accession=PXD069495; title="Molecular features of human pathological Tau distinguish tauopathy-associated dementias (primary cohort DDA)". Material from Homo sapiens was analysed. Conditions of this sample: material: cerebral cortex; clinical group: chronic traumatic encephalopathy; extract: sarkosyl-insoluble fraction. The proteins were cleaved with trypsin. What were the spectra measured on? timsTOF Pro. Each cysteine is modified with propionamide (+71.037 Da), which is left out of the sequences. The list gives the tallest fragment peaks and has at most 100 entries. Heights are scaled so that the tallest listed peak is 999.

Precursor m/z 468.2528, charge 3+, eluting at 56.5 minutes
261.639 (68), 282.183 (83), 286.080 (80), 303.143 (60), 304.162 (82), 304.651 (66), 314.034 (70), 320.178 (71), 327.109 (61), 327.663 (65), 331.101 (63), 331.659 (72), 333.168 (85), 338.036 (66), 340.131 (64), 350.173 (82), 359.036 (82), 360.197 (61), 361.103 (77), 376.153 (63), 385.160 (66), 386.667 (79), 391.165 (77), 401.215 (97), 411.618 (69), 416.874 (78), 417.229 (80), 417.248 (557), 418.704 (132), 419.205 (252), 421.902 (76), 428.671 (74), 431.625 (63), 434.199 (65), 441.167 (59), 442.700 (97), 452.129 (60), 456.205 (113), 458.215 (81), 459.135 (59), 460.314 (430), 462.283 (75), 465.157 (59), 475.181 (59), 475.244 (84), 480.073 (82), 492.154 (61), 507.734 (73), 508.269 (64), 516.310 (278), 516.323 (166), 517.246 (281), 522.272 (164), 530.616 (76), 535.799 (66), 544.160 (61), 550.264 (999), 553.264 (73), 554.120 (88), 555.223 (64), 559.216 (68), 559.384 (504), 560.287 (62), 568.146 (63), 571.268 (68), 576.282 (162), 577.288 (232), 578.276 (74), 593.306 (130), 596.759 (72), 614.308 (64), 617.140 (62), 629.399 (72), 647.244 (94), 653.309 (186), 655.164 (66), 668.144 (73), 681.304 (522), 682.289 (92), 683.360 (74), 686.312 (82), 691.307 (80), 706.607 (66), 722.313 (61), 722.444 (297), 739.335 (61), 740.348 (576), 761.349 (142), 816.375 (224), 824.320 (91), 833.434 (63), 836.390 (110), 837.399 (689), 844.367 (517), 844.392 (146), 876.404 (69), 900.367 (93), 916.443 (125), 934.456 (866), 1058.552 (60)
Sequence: TRYEMYVSILK [90%]
Modifications: none
Elemental formula: C64H103N15O18S
Theoretical neutral mass: 1401.7326 Da
Explained intensity: 28%
Bonds covered: 4 of 10
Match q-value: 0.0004
Protein's organism: Homo sapiens
Order taken from the database: T1-E4, S8-K11
Explained peaks:
350.173 internal YVS
460.314 y4
522.272 a4
550.264 b4
559.384 y5
653.309 a5
681.304 b5
722.444 y6
816.375 a6
844.367 b6